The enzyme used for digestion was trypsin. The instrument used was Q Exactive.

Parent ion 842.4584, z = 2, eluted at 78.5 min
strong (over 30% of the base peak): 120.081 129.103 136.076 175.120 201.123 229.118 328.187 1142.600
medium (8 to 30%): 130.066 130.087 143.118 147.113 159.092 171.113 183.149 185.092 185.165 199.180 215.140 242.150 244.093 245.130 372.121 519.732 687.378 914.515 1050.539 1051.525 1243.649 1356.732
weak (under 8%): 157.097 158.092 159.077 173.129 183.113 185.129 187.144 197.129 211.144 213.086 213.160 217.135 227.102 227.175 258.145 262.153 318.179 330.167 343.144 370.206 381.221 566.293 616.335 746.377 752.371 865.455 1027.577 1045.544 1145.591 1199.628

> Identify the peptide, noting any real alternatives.
DLVLTPMNLAAVEAAR
Estimated probability: 0.99

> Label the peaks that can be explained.
175.12 (y1); 616.34 (y6); 687.38 (y7); 914.52 (y9); 1045.54 (y10); 1142.60 (y11); 1243.65 (y12); 1356.73 (y13); 229.12 (b2); 328.19 (b3); 158.09 (y1-NH3); 201.12 (a2); 143.12 (int AV-CO); 171.11 (int AV); 185.13 (int LA); 185.17 (int LV-CO); 187.14 (int LT-CO); 197.13 (int LT-H2O); 213.16 (int LV); 215.14 (int LT); 242.15 (int AAV); 343.14 (int PMN); 370.21 (int NLAA)

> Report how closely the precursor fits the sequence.
With a calculated m/z of 842.4585, the error comes to -0.2 ppm.

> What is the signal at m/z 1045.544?
The annotation at m/z 1045.544 is y10, which stands for the last 10 residues (MNLAAVEAAR), charge 1+.

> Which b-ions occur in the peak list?
b2 and b3.

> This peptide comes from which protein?
Cysteine-rich receptor-like protein kinase 19 (CRK19, Q8GWJ7), residues 157 to 172; the same sequence is also encoded elsewhere (other genes: 3).